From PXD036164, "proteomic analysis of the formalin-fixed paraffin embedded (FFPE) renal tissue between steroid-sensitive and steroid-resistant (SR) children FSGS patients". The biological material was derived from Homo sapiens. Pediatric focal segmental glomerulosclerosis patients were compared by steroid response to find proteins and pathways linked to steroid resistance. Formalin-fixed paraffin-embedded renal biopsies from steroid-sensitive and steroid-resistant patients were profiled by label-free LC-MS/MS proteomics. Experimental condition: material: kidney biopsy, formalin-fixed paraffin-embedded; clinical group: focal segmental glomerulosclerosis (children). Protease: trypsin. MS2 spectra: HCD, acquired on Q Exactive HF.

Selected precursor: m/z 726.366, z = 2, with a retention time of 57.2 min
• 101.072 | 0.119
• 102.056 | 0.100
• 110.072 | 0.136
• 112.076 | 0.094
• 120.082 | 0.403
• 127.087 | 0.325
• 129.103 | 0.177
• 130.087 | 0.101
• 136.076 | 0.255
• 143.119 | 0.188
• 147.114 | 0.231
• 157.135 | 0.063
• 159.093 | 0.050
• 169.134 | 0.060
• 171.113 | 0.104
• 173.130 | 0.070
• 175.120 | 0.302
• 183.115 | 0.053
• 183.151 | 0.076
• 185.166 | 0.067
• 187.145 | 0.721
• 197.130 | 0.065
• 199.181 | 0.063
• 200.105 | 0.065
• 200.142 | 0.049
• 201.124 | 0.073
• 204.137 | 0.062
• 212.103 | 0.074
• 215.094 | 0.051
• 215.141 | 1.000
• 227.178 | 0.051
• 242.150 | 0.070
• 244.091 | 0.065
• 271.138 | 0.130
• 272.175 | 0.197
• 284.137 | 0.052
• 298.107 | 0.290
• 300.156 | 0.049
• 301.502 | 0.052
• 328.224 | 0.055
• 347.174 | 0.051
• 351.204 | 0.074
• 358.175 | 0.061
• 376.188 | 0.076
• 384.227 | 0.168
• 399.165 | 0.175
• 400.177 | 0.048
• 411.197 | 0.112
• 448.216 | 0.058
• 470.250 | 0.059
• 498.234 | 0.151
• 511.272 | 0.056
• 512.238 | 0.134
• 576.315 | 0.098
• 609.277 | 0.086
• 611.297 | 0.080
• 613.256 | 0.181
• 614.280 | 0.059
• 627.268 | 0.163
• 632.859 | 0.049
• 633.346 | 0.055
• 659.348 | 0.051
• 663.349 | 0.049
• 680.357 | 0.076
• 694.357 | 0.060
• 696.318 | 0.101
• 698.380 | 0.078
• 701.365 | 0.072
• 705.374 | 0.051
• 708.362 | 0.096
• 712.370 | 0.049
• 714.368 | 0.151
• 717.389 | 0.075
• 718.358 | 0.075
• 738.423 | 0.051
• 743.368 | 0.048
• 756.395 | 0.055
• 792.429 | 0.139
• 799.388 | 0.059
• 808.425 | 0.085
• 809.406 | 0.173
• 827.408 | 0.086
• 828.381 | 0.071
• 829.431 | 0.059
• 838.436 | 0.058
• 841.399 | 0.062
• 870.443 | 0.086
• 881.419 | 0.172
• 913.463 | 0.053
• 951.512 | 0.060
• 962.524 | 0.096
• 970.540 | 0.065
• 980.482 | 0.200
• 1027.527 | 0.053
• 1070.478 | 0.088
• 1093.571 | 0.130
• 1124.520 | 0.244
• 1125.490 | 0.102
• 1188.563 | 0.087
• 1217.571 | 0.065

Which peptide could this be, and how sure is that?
{"TIIPWDVDTIC(+47.98)K": 0.90}

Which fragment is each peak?
129.103,y1-H2O
130.087,y1-NH3
147.114,y1
159.093,imm(W)
187.145,a2
197.130,b2-H2O
215.141,b2
298.107,y2
328.224,b3
399.165,internal-PWD
411.197,y3
498.234,internal-PWDV
512.238,y4
627.268,y5
708.362,b6-H2O

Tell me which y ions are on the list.
y1, y2, y3, y4 and y5.